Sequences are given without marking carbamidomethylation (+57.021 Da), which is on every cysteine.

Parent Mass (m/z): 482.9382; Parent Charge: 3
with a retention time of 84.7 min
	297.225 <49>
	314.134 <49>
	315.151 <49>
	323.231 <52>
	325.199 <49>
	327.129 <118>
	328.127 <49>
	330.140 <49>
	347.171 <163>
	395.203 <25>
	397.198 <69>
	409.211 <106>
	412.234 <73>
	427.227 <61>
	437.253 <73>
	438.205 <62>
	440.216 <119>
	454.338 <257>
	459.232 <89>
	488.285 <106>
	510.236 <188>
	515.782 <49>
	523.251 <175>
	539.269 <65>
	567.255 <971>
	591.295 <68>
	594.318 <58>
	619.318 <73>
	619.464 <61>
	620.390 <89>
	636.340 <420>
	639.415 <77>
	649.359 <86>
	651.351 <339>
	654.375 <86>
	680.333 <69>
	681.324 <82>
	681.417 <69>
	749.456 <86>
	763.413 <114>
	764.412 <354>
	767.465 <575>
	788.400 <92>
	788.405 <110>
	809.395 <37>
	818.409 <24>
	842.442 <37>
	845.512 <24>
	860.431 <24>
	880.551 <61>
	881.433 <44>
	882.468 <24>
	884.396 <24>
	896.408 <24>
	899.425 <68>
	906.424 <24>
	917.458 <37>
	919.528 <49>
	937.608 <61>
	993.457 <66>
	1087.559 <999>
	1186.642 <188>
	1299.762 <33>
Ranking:
1. KLVIPSELGYGDR: 99%
PTMs: none
Chemical formula: C65H107N17O20
Calculated monoisotopic mass: 1445.7878 Da
Share of listed intensity explained: 38%
Bond coverage: 6 of 12
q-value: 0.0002
Neutral mass: 1445.793 Da
Matched peaks: 314.134 is int(PSE); 330.140 is y3-NH3; 347.171 is y3; 454.338 is b4; 510.236 is y4; 567.255 is y5; 594.318 is y11-H2O++; 651.351 is y12-NH3++; 680.333 is y6; 749.456 is b7-H2O; 767.465 is b7; 880.551 is b8; 896.408 is y8; 993.457 is y9

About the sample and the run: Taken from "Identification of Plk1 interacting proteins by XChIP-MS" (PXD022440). The origin of the sample is Xenopus laevis. Sample conditions: material: chromatin immunoprecipitate from sperm nuclei replicated in egg extract; extract: formaldehyde cross-linked chromatin immunoprecipitation, in-gel tryptic digest. Digestion was done with trypsin. Measurements were performed with TripleTOF 4600 as the instrument.